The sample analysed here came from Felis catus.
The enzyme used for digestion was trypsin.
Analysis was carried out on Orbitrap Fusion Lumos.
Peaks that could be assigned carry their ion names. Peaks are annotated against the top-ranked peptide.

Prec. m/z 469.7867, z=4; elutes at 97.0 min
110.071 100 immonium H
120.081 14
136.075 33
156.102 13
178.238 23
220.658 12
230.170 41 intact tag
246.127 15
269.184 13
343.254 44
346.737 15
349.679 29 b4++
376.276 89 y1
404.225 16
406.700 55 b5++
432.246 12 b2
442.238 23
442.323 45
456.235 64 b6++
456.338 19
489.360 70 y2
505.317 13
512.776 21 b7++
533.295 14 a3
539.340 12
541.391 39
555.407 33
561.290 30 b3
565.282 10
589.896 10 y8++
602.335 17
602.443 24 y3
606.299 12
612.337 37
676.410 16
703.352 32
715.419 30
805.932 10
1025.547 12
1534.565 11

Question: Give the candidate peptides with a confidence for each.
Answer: [TMT6plex]-MAEHNVLLHLIK[TMT6plex] 0.99

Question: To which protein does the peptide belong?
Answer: Endoribonuclease LACTB2 (LACTB2, A0ABI7W6X0), residues 256 to 267.

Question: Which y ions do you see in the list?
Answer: y1, y2, y3 and y8.

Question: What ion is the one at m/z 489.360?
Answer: The m/z 489.360 peak is y2, meaning the last 2 residues (IK), charge 1+.

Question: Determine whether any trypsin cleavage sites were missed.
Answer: No.